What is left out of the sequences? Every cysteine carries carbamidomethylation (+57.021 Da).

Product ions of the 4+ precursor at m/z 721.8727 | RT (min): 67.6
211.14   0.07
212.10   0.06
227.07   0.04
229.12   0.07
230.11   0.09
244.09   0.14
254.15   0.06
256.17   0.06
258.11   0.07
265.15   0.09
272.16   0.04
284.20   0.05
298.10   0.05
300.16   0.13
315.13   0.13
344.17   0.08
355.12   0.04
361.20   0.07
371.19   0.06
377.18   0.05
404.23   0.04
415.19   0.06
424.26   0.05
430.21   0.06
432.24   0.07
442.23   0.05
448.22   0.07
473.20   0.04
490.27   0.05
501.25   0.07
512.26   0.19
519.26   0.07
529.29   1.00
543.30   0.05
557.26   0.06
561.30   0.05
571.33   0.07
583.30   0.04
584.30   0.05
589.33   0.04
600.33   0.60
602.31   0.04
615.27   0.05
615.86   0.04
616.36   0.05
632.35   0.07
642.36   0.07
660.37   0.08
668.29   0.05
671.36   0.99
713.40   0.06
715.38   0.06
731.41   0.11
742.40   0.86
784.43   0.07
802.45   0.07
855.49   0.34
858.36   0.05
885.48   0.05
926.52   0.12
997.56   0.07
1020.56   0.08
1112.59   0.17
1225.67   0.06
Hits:
1. AVIGTFAAATQQDAQDAIDAALAAAPAWR (high, 99%)
Formula: C127H198N36O41
Monoisotopic mass: 2883.4515 Da
Error: +3.5 ppm
Backbone bonds with an ion: 16 of 28
Measured neutral mass: 2883.462 Da
Labelled peaks: 361.20 is y2, 432.24 is y3, 529.29 is y4, 265.15 is y4²⁺, 600.33 is y5, 671.36 is y6, 742.40 is y7, 855.49 is y8, 926.52 is y9, 997.56 is y10, 1112.59 is y11, 1225.67 is y12, 284.20 is b3, 589.33 is b6, 660.37 is b7, 731.41 is b8, 802.45 is b9, 344.17 is y2-NH3, 512.26 is y4-NH3, 583.30 is y5-NH3, 424.26 is b5-H2O, 571.33 is b6-H2O, 642.36 is b7-H2O, 713.40 is b8-H2O, 784.43 is b9-H2O, 885.48 is b10-H2O, 212.10 is internal TQ-H2O, 229.12 is internal ID, 230.11 is internal TQ, 244.09 is internal QD, 254.15 is internal IGT-H2O, 256.17 is internal AAL, 272.16 is internal IGT, 300.16 is internal DAI, 315.13 is internal QDA, 371.19 is internal AIDA, 377.18 is internal GTFA, 415.19 is internal DAID, 473.20 is internal TQQD

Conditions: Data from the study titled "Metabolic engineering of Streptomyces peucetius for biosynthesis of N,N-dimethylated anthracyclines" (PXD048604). Biological source: Streptomyces peucetius subsp. caesius. Digestion of the proteins employed trypsin. The instrument was Q Exactive HF, and the fragmentation method was HCD.